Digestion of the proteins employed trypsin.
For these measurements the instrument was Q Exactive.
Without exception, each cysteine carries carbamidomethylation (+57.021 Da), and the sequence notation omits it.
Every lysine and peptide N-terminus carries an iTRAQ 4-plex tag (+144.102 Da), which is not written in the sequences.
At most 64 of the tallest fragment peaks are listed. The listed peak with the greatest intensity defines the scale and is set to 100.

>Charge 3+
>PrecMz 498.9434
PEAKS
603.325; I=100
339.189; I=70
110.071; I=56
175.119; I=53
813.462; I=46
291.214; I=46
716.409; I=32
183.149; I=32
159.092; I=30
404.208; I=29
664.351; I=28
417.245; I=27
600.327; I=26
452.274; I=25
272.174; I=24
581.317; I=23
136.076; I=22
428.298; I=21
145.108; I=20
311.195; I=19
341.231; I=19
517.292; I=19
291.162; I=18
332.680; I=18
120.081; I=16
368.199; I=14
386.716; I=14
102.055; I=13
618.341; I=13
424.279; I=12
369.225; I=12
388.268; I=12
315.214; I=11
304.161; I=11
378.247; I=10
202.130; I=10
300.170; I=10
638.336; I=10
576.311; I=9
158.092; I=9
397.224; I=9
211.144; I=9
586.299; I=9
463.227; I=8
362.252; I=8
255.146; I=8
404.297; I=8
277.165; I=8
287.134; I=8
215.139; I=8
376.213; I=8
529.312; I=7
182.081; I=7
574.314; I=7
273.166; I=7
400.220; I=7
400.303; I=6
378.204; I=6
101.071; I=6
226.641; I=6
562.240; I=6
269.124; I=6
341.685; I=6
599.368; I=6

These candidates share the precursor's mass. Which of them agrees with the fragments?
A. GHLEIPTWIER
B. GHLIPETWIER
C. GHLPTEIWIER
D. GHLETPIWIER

D; GHLETPIWIER. b and y ions with a match: 10 for A, 8 for B, 9 for C and 13 for D.

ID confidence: 99%
Ion assignments: 102.055 -> immonium E; 110.071 -> immonium H; 145.108 -> tag ion; 158.092 -> y1-NH3; 159.092 -> immonium W; 175.119 -> y1; 183.149 -> internal PI-CO; 202.130 -> b1; 211.144 -> internal PI; 226.641 -> b3(2+); 272.174 -> internal IW-CO; 287.134 -> y2-NH3; 291.162 -> b4(2+); 300.170 -> internal IW; 304.161 -> y2; 311.195 -> a2; 332.680 -> b5-H2O(2+); 339.189 -> b2; 341.685 -> b5(2+); 397.224 -> internal PIW; 400.220 -> y3-NH3; 417.245 -> y3; 424.279 -> a3; 452.274 -> b3; 581.317 -> b4; 586.299 -> y4-NH3; 603.325 -> y4; 664.351 -> b5-H2O; 716.409 -> y5; 813.462 -> y6